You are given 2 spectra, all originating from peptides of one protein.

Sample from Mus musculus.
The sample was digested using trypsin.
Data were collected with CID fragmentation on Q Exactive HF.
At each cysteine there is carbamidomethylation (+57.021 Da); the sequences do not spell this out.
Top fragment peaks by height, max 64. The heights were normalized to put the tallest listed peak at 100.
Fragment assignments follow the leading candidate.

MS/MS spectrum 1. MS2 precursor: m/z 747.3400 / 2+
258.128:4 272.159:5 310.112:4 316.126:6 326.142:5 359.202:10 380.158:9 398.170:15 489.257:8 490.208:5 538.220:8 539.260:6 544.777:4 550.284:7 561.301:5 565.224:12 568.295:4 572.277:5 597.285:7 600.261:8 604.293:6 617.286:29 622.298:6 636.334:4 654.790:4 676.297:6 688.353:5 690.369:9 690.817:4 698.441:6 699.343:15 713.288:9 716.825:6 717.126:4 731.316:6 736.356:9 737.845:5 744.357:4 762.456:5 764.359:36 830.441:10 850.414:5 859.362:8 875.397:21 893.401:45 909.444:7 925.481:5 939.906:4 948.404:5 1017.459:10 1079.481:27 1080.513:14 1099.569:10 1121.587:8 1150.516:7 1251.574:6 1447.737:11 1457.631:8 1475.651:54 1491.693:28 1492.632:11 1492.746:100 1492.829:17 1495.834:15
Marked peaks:
b3-H2O 326.142
y3 359.202
b4-NH3 398.170
y5-NH3 600.261
y5 617.286
b6-NH3 713.288
y6 764.359
y7-H2O 875.397
y7 893.401
y8 1079.481
y9 1150.516
y10 1251.574
Interpretation: QNTAWEFEESPR
Match probability: 99%
Not ruled out: none

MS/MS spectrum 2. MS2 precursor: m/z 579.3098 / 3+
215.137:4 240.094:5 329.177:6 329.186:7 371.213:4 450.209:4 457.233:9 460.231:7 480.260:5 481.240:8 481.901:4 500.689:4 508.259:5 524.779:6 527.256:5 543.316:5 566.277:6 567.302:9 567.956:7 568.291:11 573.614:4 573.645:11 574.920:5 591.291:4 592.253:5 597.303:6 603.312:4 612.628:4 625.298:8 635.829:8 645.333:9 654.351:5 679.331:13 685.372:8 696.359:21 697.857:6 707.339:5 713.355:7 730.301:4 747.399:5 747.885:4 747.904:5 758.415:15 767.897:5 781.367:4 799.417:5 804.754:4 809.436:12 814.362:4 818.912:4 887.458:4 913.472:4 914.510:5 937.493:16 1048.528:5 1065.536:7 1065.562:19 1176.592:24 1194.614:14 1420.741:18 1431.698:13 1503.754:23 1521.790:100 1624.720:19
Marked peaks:
b2 215.137
b5 543.316
y4 568.291
p-NH3 3+ 573.645
y9 2+ 597.303
y10-NH3 2+ 645.333
b6-NH3 654.351
y5-NH3 679.331
y5 696.359
b7 799.417
y6 809.436
y7 937.493
y8-NH3 1048.528
y8 1065.562
y9-NH3 1176.592
y11 1420.741
y12-H2O 1503.754
y12 1521.790
Interpretation: TITNLQQQIQQHQR
Match probability: 99%
Not ruled out: none

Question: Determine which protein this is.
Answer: Trinucleotide repeat-containing gene 6C protein (Tnrc6c, Q3UHC0).